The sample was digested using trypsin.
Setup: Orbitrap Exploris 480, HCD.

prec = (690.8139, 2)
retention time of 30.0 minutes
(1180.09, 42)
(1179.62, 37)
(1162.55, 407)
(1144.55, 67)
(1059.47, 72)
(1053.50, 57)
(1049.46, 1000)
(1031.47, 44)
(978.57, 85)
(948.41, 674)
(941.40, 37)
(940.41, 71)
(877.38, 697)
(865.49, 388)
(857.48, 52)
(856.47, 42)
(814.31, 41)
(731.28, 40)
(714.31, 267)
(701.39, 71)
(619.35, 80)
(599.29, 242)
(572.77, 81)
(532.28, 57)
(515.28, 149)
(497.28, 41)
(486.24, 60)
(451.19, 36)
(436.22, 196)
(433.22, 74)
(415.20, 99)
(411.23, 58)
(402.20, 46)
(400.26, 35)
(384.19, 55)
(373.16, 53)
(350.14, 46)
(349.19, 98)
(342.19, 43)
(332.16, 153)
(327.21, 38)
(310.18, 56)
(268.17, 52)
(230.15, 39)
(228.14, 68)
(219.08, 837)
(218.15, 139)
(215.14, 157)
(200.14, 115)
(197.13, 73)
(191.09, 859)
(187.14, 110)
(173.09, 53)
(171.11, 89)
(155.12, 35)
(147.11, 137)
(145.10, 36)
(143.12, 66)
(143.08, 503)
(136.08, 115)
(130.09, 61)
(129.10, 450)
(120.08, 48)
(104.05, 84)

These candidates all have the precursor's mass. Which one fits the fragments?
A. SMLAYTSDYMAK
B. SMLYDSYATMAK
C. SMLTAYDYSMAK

C, namely SMLTAYDYSMAK. Count of matched b and y ions: 8 for A, 7 for B and 13 for C.

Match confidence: 0.99
Peak assignments: imm M (104.05) | y1-H2O (129.10) | y1-NH3 (130.09) | imm Y (136.08) | TA-CO internal (145.10) | y1 (147.11) | TA internal (173.09) | LT-CO internal (187.14) | a2 (191.09) | LT-H2O internal (197.13) | y2-H2O (200.14) | LT internal (215.14) | y2 (218.15) | b2 (219.08) | b3 (332.16) | y3 (349.19) | b4-H2O (415.20) | b4 (433.22) | y4 (436.22) | b5-H2O (486.24) | y10-H2O++ (572.77) | y5 (599.29) | y6 (714.31) | y7 (877.38) | y8 (948.41) | y9 (1049.46) | y10 (1162.55)